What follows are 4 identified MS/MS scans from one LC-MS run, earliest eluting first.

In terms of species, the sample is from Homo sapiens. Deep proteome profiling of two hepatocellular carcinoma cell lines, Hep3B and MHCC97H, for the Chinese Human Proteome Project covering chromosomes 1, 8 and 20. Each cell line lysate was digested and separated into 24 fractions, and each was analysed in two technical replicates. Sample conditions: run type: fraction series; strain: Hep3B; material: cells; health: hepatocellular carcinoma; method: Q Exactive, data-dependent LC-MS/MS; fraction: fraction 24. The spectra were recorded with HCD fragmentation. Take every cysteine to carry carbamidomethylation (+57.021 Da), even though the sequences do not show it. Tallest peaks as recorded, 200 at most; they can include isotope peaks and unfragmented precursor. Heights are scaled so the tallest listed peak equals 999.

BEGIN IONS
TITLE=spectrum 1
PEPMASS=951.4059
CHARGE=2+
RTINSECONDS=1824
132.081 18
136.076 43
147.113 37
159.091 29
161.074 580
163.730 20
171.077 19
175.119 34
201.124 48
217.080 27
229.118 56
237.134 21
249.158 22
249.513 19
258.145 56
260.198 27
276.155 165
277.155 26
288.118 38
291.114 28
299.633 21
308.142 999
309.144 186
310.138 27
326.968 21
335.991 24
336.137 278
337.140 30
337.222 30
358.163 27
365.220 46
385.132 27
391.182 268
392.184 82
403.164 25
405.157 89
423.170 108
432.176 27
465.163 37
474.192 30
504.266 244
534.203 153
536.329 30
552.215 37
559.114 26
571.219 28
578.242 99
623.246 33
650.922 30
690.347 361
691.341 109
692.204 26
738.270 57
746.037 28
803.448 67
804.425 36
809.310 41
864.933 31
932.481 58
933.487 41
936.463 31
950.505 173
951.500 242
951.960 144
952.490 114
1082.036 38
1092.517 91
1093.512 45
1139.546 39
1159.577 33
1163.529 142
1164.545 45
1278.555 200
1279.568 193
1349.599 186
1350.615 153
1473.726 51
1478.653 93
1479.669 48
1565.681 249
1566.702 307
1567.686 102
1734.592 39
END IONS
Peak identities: 147.11: y1 | 159.09: imm W | 258.15: y2-H2O | 276.16: y2 | 288.12: int(SEA) | 358.16: int(IDE) | 391.18: y3 | 392.18: y3 iso1 | 403.16: int(CEL) | 504.27: y4 | 690.35: y5 | 932.48: y7 | 933.49: y7 iso1 | 1092.52: y8 | 1093.51: y8 iso1 | 1163.53: y9 | 1278.56: y10 | 1279.57: y10 iso1 | 1349.60: y11 | 1478.65: y12 | 1479.67: y12 iso1 | 1565.68: y13
Shortlist:
  [Acetyl]-M[Oxidation]FSEADACELWIDEK, good
Matched intensity: 34%

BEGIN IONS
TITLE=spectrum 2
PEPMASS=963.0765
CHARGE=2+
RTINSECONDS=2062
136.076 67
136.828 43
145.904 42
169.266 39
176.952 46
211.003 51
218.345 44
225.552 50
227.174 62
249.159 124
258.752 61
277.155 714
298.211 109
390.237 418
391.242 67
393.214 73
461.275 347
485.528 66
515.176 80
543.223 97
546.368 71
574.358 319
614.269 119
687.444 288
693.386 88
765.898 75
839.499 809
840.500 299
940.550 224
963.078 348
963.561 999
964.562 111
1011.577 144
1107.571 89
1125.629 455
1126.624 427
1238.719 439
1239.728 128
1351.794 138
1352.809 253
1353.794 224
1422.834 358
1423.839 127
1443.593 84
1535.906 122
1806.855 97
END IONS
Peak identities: 136.08: imm Y | 227.17: int(LI) | 249.16: a2 | 277.16: b2 | 298.21: int(IIA) | 390.24: b3 | 391.24: b3 iso1 | 546.37: a5 | 574.36: b5 | 687.44: b6 | 839.50: y8 | 840.50: y8 iso1 | 940.55: y9 | 963.08: precursor^2 | 1011.58: y10 | 1125.63: y11 | 1126.62: y11 iso1 | 1238.72: y12 | 1239.73: y12 iso1 | 1351.79: y13 | 1422.83: y14 | 1423.84: y14 iso1 | 1535.91: y15
Shortlist:
  YLIIALLNATPGPDVVKK, firm
Matched intensity: 66%

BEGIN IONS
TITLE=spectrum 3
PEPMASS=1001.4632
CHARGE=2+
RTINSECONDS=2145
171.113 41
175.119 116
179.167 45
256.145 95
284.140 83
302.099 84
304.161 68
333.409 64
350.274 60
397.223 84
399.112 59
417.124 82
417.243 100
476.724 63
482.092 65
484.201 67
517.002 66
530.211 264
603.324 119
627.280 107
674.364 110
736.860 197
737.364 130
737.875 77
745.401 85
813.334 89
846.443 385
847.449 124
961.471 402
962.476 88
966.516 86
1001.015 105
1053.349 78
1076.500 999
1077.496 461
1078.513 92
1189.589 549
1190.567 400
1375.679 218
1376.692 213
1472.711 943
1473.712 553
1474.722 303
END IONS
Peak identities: 171.11: b2 | 175.12: y1 | 256.15: int(PW-CO) | 284.14: int(PW) | 302.10: int(GED) | 304.16: y2 | 397.22: int(PWL) | 417.12: int(GEDD) | 417.24: y3 | 530.21: b5 | 603.32: y4 | 627.28: int(PWLDD) | 674.36: y5 | 736.86: y12^2 | 737.36: y12^2 iso1 | 745.40: y6 | 813.33: b7 | 846.44: y7 | 847.45: y7 iso1 | 961.47: y8 | 962.48: y8 iso1 | 1076.50: y9 | 1077.50: y9 iso1 | 1189.59: y10 | 1375.68: y11 | 1376.69: y11 iso1 | 1472.71: y12 | 1473.71: y12 iso1 | 1474.72: y12 iso2
Shortlist:
  LGEDDPWLDDTAAWIER, firm
Matched intensity: 84%

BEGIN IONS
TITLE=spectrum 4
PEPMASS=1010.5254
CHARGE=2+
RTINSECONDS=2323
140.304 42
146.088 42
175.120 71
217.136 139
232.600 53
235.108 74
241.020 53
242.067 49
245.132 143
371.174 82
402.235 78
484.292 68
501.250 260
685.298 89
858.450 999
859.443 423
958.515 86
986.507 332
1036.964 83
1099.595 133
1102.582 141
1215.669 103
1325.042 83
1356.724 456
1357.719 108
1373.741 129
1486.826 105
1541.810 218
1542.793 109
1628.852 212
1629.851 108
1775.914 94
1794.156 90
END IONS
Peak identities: 175.12: y1 | 217.14: a2 | 235.11: int(FS) | 245.13: b2 | 501.25: y3 | 858.45: y6 | 986.51: y7 | 1099.60: y8 | 1356.72: y11 | 1357.72: y11 iso1 | 1541.81: y13 | 1628.85: y14 | 1629.85: y14 iso1 | 1775.91: y15
Shortlist:
  MLFSGQGSLLQPFIYYR, firm
Matched intensity: 64%